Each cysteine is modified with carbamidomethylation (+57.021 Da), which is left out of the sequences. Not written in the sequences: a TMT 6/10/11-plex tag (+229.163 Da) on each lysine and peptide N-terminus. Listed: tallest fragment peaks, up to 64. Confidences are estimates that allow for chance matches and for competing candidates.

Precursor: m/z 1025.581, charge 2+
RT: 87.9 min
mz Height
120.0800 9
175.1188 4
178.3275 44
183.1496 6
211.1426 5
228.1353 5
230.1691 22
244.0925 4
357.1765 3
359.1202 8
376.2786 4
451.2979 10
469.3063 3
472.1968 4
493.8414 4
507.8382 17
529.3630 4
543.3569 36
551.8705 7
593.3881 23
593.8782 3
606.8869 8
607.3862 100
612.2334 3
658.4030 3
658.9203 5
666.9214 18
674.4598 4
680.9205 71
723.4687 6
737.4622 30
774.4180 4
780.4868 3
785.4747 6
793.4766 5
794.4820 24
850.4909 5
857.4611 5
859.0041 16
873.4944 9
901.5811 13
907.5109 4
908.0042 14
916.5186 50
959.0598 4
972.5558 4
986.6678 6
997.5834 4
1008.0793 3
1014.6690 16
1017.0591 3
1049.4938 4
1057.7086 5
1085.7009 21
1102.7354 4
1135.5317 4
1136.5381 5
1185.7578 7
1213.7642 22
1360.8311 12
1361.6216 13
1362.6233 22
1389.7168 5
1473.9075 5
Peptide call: SKLNLAQFLNEDLS
Confidence in the match: 99%
PTMs: only the fixed ones
Formula: C86[13C]8H154N20[15N]2O28
Calculated mass: 2049.1512 Da
Explained intensity: 60%
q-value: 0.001
Protein match: Condensin complex subunit 3 (NCAPG, Q9BPX3)
Location: 1002-1015
Organism: Homo sapiens
Stretches of unproven order: S1-K2, L3-N4, L13-S14
Peak annotations:
mz,ion
120.0800,immonium F
228.1353,internal LN
230.1691,intact tag
244.0925,internal NE
357.1765,internal LNE
359.1202,internal NED
607.3862,b7(2+)
674.4598,b2
680.9205,b8(2+)
737.4622,b9(2+)
785.4747,b10-18(2+)
794.4820,b10(2+)
850.4909,b11-17(2+)
859.0041,b11(2+)
901.5811,b4
907.5109,b12-18(2+)
908.0042,b12-17(2+)
916.5186,b12(2+)
986.6678,a5
1014.6690,b5
1017.0591,precursor-17(2+)
1057.7086,a6
1085.7009,b6
1213.7642,b7
1360.8311,b8
1473.9075,b9
Likely interfering peptide: SINTEVVACSVDSQFTHLAWINTPR (3+), giving y1 175.1188, b5 774.4180, y7 857.4611, b7 972.5558, b11 1389.7168

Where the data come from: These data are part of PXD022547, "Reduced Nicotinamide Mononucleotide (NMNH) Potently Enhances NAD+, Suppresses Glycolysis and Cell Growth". Sample source (organism): Homo sapiens. The protease here was trypsin. Tandem mass spectra were obtained on Orbitrap Fusion Lumos by means of HCD fragmentation.